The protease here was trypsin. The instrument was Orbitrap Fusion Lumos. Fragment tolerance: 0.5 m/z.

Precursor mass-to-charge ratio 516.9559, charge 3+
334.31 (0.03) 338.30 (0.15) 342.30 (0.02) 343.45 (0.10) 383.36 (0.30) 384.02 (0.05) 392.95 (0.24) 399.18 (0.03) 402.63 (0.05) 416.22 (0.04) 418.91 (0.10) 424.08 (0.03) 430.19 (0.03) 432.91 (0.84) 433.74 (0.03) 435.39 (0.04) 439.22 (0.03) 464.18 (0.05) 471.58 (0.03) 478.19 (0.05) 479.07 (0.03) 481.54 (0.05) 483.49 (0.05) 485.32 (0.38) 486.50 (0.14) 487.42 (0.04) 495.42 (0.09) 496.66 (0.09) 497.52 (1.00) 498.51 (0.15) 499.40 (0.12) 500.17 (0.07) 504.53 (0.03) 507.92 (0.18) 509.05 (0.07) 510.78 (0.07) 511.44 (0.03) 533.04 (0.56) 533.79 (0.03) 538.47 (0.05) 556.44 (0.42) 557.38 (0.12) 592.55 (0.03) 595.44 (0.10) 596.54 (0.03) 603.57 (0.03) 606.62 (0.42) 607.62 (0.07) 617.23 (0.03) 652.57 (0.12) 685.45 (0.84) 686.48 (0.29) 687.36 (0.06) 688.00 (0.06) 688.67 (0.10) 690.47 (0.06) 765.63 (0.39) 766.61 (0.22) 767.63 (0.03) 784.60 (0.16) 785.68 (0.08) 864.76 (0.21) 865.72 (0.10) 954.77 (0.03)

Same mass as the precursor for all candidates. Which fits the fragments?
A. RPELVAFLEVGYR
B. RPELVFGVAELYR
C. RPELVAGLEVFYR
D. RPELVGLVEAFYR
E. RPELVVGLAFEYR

Answer: D
Ion types: b and y; matched: 9 for A, 9 for B, 12 for C, 20 for D and 12 for E.

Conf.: confident
Peak identities: 338.30 -> y2 | 343.45 -> y5^2 | 383.36 -> b3 or b7^2 | 392.95 -> y6^2 | 432.91 -> b8^2 | 485.32 -> y3 | 486.50 -> y3 M+1 | 497.52 -> b9^2 | 533.04 -> b10^2 | 556.44 -> y4 | 557.38 -> y4 M+1 | 595.44 -> b5 | 596.54 -> b5 M+1 | 606.62 -> b11^2 | 652.57 -> b6 | 685.45 -> y5 | 686.48 -> y5 M+1 | 765.63 -> b7 | 766.61 -> b7 M+1 | 784.60 -> y6 | 785.68 -> y6 M+1 | 864.76 -> b8 | 865.72 -> b8 M+1 | 954.77 -> y8